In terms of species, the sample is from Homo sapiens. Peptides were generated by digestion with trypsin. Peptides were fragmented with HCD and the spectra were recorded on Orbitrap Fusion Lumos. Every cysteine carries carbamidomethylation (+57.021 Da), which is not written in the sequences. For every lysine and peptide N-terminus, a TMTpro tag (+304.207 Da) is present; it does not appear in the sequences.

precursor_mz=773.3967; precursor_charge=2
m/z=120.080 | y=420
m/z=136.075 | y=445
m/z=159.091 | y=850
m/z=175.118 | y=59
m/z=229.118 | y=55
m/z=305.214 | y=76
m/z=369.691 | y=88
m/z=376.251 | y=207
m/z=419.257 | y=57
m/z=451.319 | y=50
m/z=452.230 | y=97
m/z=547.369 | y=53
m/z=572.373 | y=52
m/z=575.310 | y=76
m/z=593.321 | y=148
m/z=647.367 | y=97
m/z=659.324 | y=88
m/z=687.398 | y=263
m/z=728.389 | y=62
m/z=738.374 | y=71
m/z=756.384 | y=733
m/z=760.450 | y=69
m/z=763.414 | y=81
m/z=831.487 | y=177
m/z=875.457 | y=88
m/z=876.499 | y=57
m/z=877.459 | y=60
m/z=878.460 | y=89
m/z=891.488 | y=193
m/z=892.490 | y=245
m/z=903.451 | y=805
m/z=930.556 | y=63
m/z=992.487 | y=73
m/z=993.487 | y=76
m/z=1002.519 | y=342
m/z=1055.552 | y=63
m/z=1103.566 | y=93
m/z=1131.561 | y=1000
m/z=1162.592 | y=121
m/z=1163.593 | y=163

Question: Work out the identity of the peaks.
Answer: b1 = 419.257 | b3 = 593.321 | b4 = 756.384 | b5 = 903.451 | b6 = 1002.519 | b7 = 1131.561 | b3-H2O = 575.310 | b4-H2O = 738.374 | a4 = 728.389 | a5 = 875.457 | a7 = 1103.566 | VE internal = 229.118 | immonium F = 120.080 | immonium Y = 136.075 | immonium W = 159.091 | cleaved tag = 305.214

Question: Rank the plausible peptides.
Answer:
#1 NSSYFVEWIP, firm, 99%

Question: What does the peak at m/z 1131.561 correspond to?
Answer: mz=1131.561; ion=b7; description=the first 7 residues (NSSYFVE), charge 1+

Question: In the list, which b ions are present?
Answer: b1, b3, b4, b5, b6 and b7.

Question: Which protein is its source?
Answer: Tubulin beta-3 chain (TUBB3, Q13509), residues 337 to 346; the same sequence is also encoded elsewhere (other genes: 6).